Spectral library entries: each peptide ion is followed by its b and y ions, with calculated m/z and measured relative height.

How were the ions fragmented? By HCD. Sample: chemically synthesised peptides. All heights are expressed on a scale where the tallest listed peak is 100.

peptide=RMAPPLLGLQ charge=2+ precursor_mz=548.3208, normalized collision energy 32
147.076: 100 [y1]
260.160: 17 [y2]
277.149: 7 [b5²⁺]
288.149: 1 [b2]
317.182: 5 [y3]
333.691: 3 [b6²⁺]
359.186: 13 [b3]
390.233: 6 [b7²⁺]
418.744: 11 [b8²⁺]
430.266: 5 [y4]
456.239: 6 [b4]
553.292: 1 [b5]
640.403: 1 [y6]
666.376: 56 [b6]
737.456: 7 [y7]
779.460: 33 [b7]
808.493: 7 [y8]
836.481: 95 [b8]
949.565: 37 [b9]

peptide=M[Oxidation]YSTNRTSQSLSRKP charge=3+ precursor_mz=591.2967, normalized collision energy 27
116.071: 6 [y1]
311.106: 21 [b2]
344.211: 3 [y6²⁺]
385.169: 1 [b6²⁺]
398.138: 5 [b3]
400.267: 1 [y3]
408.240: 3 [y7²⁺]
435.692: 3 [b7²⁺]
451.756: 2 [y8²⁺]
479.208: 3 [b8²⁺]
487.299: 8 [y4]
499.186: 1 [b4]
543.238: 3 [b9²⁺]
580.331: 2 [y10²⁺]
586.754: 5 [b10²⁺]
600.383: 5 [y5]
637.352: 12 [y11²⁺]
687.415: 12 [y6]
687.876: 30 [y12²⁺]
731.392: 100 [y13²⁺]
764.862: 1 [b13²⁺]
812.924: 20 [y14²⁺]
815.473: 4 [y7]
828.910: 12 [b14²⁺]
902.505: 2 [y8]
957.409: 2 [b8]
1085.468: 1 [b9]

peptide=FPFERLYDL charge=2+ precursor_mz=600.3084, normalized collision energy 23
245.128: 12 [b2]
247.129: 7 [y2]
477.248: 10 [b7²⁺]
478.248: 6 [y7²⁺]
526.774: 100 [y8²⁺]
534.761: 23 [b8²⁺]
808.420: 6 [y6]
953.488: 11 [b7]
955.488: 37 [y7]
1052.541: 16 [y8]

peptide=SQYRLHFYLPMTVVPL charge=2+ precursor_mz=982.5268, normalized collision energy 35
216.098: 4 [b2]
229.155: 100 [y2]
328.223: 4 [y3]
535.262: 6 [b4]
548.272: 72 [b8²⁺]
604.814: 58 [b9²⁺]
648.346: 5 [b5]
653.341: 15 [b10²⁺]
718.861: 6 [b11²⁺]
769.385: 4 [b12²⁺]
785.405: 24 [b6]
932.474: 17 [b7]
1095.537: 35 [b8]
1208.621: 90 [b9]
1436.714: 3 [b11]
1636.830: 4 [b13]
1735.899: 4 [b14]

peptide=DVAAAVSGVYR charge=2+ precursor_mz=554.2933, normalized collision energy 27
175.119: 4 [y1]
215.103: 64 [b2]
286.140: 65 [b3]
338.182: 6 [y2]
340.690: 2 [y6²⁺]
357.177: 39 [b4]
376.208: 2 [y7²⁺]
411.727: 1 [y8²⁺]
428.214: 36 [b5]
437.251: 3 [y3]
447.246: 3 [y9²⁺]
494.272: 35 [y4]
527.282: 9 [b6]
581.304: 92 [y5]
614.314: 3 [b7]
671.336: 1 [b8]
680.373: 82 [y6]
751.410: 100 [y7]
770.404: 1 [b9]
822.447: 74 [y8]
893.484: 91 [y9]

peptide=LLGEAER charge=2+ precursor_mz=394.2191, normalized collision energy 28
175.119: 5 [y1]
227.175: 11 [b2]
284.197: 1 [b3]
304.162: 1 [y2]
337.677: 3 [y6²⁺]
375.199: 7 [y3]
504.241: 4 [y4]
561.263: 100 [y5]
674.347: 22 [y6]

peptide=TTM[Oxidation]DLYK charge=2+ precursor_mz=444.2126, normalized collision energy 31
147.113: 59 [y1]
203.103: 36 [b2]
310.176: 39 [y2]
343.165: 4 [y5²⁺]
393.689: 37 [y6²⁺]
423.260: 22 [y3]
465.165: 9 [b4]
538.287: 37 [y4]
685.323: 100 [y5]
786.370: 49 [y6]

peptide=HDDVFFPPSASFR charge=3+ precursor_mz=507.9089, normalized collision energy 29
175.119: 9 [y1]
253.093: 8 [b2]
332.674: 23 [y6²⁺]
368.120: 14 [b3]
381.201: 76 [y7²⁺]
409.219: 3 [y3]
467.188: 28 [b4]
480.257: 6 [y4]
567.289: 20 [y5]
614.257: 60 [b5]
635.317: 3 [y11²⁺]
664.341: 100 [y6]
761.325: 41 [b6]

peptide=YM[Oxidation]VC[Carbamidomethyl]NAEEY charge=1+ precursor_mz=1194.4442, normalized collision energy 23
311.106: 8 [b2]
410.174: 11 [b3]
511.203: 1 [y4]
570.205: 23 [b4]
625.246: 7 [y5]
684.248: 24 [b5]
755.285: 82 [b6]
785.277: 37 [y6]
884.328: 100 [b7]
884.345: 100 [y7]
1013.370: 93 [b8]
1031.381: 2 [y8]

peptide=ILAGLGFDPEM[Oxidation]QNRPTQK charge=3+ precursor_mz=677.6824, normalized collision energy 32
147.113: 6 [y1]
227.175: 59 [b2]
275.171: 2 [y2]
298.213: 7 [b3]
355.234: 16 [b4]
376.219: 1 [y3]
468.318: 2 [b5]
473.272: 10 [y4]
509.759: 4 [y8²⁺]
574.280: 2 [y9²⁺]
622.806: 100 [y10²⁺]
629.373: 4 [y5]
680.320: 15 [y11²⁺]
743.416: 6 [y6]
753.854: 10 [y12²⁺]
782.365: 46 [y13²⁺]
828.414: 1 [b15²⁺]
838.907: 10 [y14²⁺]
867.417: 25 [y15²⁺]
902.936: 53 [y16²⁺]
959.478: 6 [y17²⁺]
1018.510: 4 [y8]
1147.552: 1 [y9]
1244.605: 24 [y10]
1359.632: 5 [y11]
1506.701: 1 [y12]
1563.722: 1 [y13]

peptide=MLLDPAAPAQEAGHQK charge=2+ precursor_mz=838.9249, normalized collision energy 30
147.113: 2 [y1]
245.132: 49 [b2]
275.171: 2 [y2]
358.216: 7 [b3]
412.230: 5 [y3]
469.252: 9 [y4]
473.243: 17 [b4]
483.244: 14 [y9²⁺]
518.762: 9 [y10²⁺]
540.289: 11 [y5]
602.807: 33 [y12²⁺]
641.333: 4 [b6]
660.321: 5 [y13²⁺]
669.331: 7 [y6]
712.370: 10 [b7]
797.390: 6 [y7]
868.427: 5 [y8]
965.480: 100 [y9]
1036.517: 22 [y10]
1107.554: 9 [y11]
1204.607: 64 [y12]
1319.634: 13 [y13]
1432.718: 4 [y14]

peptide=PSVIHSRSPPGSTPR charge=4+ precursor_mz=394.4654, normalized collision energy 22
136.589: 2 [y2²⁺]
175.119: 13 [y1]
185.092: 3 [b2]
187.113: 9 [y3²⁺]
230.629: 4 [y4²⁺]
267.655: 13 [b5²⁺]
272.172: 99 [y2]
284.160: 8 [b3]
288.828: 17 [b8³⁺]
307.666: 3 [y6²⁺]
311.171: 24 [b6²⁺]
321.179: 43 [b9³⁺]
353.530: 5 [b10³⁺]
356.193: 12 [y7²⁺]
372.537: 47 [b11³⁺]
373.219: 38 [y3]
393.539: 15 [y11³⁺]
397.245: 4 [b4]
401.547: 18 [b12³⁺]
431.234: 4 [y12³⁺]
432.738: 20 [b8²⁺]
460.251: 49 [y4]
464.257: 8 [y13³⁺]
481.264: 33 [b9²⁺]
493.267: 75 [y14³⁺]
517.273: 100 [y5]
521.275: 52 [y10²⁺]
558.301: 54 [b11²⁺]
589.805: 19 [y11²⁺]
601.817: 28 [b12²⁺]
614.326: 30 [y6]
646.347: 4 [y12²⁺]

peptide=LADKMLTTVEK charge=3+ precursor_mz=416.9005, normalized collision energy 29
147.113: 56 [y1]
185.128: 23 [b2]
238.639: 8 [y4²⁺]
276.155: 20 [y2]
375.224: 15 [y3]
411.225: 8 [y7²⁺]
475.273: 36 [y8²⁺]
476.271: 50 [y4]
532.786: 34 [y9²⁺]
559.291: 42 [b5]
568.305: 100 [y10²⁺]
577.319: 39 [y5]
672.375: 8 [b6]
690.403: 33 [y6]
821.444: 43 [y7]